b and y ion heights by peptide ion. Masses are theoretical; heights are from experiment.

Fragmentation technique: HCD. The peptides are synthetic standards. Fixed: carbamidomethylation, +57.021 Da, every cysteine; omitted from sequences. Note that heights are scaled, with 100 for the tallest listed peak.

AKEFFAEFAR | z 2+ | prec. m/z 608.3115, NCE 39
175.119 = 64% = y1+
200.139 = 46% = b2+
246.156 = 12% = y2+
312.163 = 1% = b5++
329.182 = 34% = b3+
393.224 = 32% = y3+
476.250 = 3% = b4+
522.267 = 17% = y4+
572.793 = 4% = y9++
593.304 = 51% = y5+
740.373 = 70% = y6+
887.441 = 87% = y7+
1016.484 = 100% = y8+

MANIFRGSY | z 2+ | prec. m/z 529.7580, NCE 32
182.081 = 11% = y1+
203.085 = 26% = b2+
269.113 = 2% = y2+
317.128 = 27% = b3+
430.212 = 2% = b4+
482.236 = 11% = y4+
629.304 = 74% = y5+
733.381 = 2% = b6+
742.388 = 36% = y6+
790.403 = 2% = b7+
856.431 = 100% = y7+
877.435 = 4% = b8+
927.468 = 61% = y8+

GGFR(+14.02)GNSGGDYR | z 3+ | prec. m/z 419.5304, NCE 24
115.050 = 11% = b2+
175.119 = 6% = y1+
216.621 = 1% = b4++
227.108 = 4% = y3++
255.619 = 10% = y4++
284.130 = 8% = y5++
302.154 = 3% = b6++
327.646 = 13% = y6++
338.182 = 100% = y2+
345.670 = 10% = b7++
374.180 = 4% = b8++
432.235 = 8% = b4+
453.209 = 24% = y3+
489.257 = 13% = b5+
498.236 = 11% = y9++
510.231 = 72% = y4+
567.252 = 76% = y5+
571.771 = 37% = y10++
600.281 = 5% = y11++
603.300 = 36% = b6+
654.284 = 23% = y6+
690.332 = 8% = b7+
747.353 = 3% = b8+

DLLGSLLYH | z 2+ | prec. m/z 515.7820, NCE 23
156.077 = 5% = y1+
229.118 = 69% = b2+
319.140 = 7% = y2+
342.202 = 21% = b3+
399.224 = 5% = b4+
401.727 = 22% = y7++
432.224 = 6% = y3+
458.269 = 2% = y8++
486.256 = 2% = b5+
545.308 = 7% = y4+
599.340 = 2% = b6+
632.340 = 13% = y5+
689.362 = 100% = y6+
802.446 = 72% = y7+

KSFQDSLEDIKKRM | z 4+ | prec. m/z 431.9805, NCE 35
150.058 = 12% = y1+
216.134 = 15% = b2+
246.134 = 6% = b4++
281.678 = 10% = y4++
303.648 = 3% = b5++
306.159 = 15% = y2+
307.173 = 2% = y7+++
338.220 = 52% = y5++
344.867 = 2% = y8+++
347.164 = 2% = b6++
363.203 = 32% = b3+
373.878 = 2% = y9+++
395.734 = 31% = y6++
434.254 = 37% = y3+
460.255 = 100% = y7++
491.261 = 9% = b4+
516.797 = 72% = y8++
560.313 = 53% = y9++
562.349 = 36% = y4+
606.288 = 18% = b5+
617.827 = 33% = y10++
675.433 = 16% = y5+
693.320 = 4% = b6+
790.460 = 18% = y6+
919.503 = 12% = y7+

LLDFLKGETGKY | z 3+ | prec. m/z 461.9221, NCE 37
182.081 = 44% = y1+
227.175 = 28% = b2+
310.176 = 43% = y2+
342.202 = 19% = b3+
367.198 = 23% = y3+
391.706 = 22% = y7++
448.248 = 11% = y8++
468.245 = 39% = y4+
489.271 = 10% = b4+
521.782 = 12% = y9++
579.295 = 18% = y10++
597.288 = 5% = y5+
635.838 = 5% = y11++
654.309 = 92% = y6+
782.404 = 100% = y7+
895.488 = 41% = y8+
1042.557 = 9% = y9+
1157.584 = 8% = y10+

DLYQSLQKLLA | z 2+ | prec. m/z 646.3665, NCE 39
203.139 = 35% = y2+
229.118 = 100% = b2+
392.182 = 25% = b3+
444.318 = 11% = y4+
520.240 = 11% = b4+
607.272 = 12% = b5+
720.356 = 9% = b6+
772.493 = 6% = y7+
848.415 = 9% = b7+
976.510 = 5% = b8+
1089.594 = 16% = b9+

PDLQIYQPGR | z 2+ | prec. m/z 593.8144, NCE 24
175.119 = 2% = y1+
213.087 = 37% = b2+
232.140 = 2% = y2+
326.171 = 31% = b3+
329.193 = 61% = y3+
431.233 = 2% = y7++
454.230 = 52% = b4+
457.252 = 28% = y4+
487.775 = 7% = y8++
567.314 = 44% = b5+
620.315 = 100% = y5+
730.377 = 14% = b6+
733.399 = 69% = y6+
858.436 = 24% = b7+
861.458 = 44% = y7+
974.542 = 29% = y8+
1089.569 = 15% = y9+

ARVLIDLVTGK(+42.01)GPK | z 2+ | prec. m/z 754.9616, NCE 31
147.113 = 11% = y1+
228.146 = 11% = b2+
244.166 = 59% = y2+
301.187 = 86% = y3+
440.298 = 4% = b4+
471.293 = 18% = y4+
528.314 = 33% = y5+
553.382 = 15% = b5+
629.362 = 45% = y6+
668.409 = 100% = b6+
719.443 = 3% = y13++
728.430 = 16% = y7+
781.493 = 21% = b7+
841.514 = 69% = y8+
880.561 = 39% = b8+
956.541 = 32% = y9+
981.609 = 18% = b9+
1038.631 = 15% = b10+
1069.625 = 19% = y10+
1182.709 = 13% = y11+
1208.736 = 52% = b11+
1265.758 = 77% = b12+
1281.778 = 20% = y12+

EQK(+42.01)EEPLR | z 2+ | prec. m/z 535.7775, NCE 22
175.119 = 16% = y1+
258.108 = 9% = b2+
288.203 = 3% = y2+
385.256 = 100% = y3+
407.227 = 43% = y6++
428.214 = 5% = b3+
471.256 = 3% = y7++
514.298 = 63% = y4+
643.341 = 64% = y5+
686.299 = 2% = b5+
813.446 = 34% = y6+